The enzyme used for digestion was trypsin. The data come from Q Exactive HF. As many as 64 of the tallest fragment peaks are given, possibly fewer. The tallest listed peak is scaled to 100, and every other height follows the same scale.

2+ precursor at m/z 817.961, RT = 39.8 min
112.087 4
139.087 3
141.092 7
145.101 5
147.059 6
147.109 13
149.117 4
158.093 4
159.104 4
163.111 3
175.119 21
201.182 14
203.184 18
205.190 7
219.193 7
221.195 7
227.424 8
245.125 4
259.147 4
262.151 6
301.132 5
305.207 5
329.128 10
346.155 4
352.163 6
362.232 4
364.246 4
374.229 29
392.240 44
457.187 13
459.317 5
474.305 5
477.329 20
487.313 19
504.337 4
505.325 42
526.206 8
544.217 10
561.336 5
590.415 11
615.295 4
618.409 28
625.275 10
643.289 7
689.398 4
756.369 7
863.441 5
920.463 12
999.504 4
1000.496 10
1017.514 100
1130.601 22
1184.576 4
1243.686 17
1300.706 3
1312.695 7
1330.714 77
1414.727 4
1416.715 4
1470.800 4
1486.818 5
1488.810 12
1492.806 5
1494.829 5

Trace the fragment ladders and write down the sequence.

Precursor at m/z 817.961 and 2+, hence neutral mass 1633.907 Da.

Reading from the C-terminal end, the y series starts at water plus a proton (19.018):
y1 175.119: +156.101 = R
y2 262.151: +87.032 = S
y4 474.305: +212.154 = possibly L/I + V
y5 561.336: +87.031 = S
y6 689.398: +128.062 = Q
y ion 863.441: +174.043 = an unassigned stretch
y ion 920.463: +57.022 = G
y ion 1017.514: +97.051 = P
y ion 1130.601: +113.087 = L/I
y ion 1243.686: +113.085 = L/I
Last y -> MH+ (whole peptide): 391.23 = S with the terminal +304.21

The b series is read from the N-terminus and starts from a proton (1.007):
b1 392.240: +391.233 = S with the terminal +304.21
b2 505.325: +113.085 = L/I
b3 618.409: +113.084 = L/I

Combined: (itraq8)-SLLPG<174.043>QS<212.154>SR. These steps give only the mass of each gap. L stands for leucine or isoleucine, which have the same mass.

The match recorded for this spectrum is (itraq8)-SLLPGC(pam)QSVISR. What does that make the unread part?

174.043 = C(pam) (calculated 174.046)
212.154 = VI (calculated 212.152)
The peptide's calculated mass is 1633.913 Da.

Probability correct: 90%
Assignments: 1017.514 -> y9; 392.240 -> b1; 505.325 -> b2; 618.409 -> b3; 1130.601 -> y10; 175.119 -> y1; 477.329 -> a2; 487.313 -> b2-H2O; 1243.686 -> y11; 457.187 -> internal PGC(pam)Q; 920.463 -> y8; 590.415 -> a3; 1000.496 -> y9-NH3; 329.128 -> internal PGC(pam); 544.217 -> internal PGC(pam)QS; 643.289 -> internal PGC(pam)QSV; 262.151 -> y2; 561.336 -> y5; 474.305 -> y4; 863.441 -> y7; 245.125 -> y2-NH3; 999.504 -> y9-H2O; 364.246 -> a1; 689.398 -> y6; 112.087 -> R-NH3 immonium; 158.093 -> y1-NH3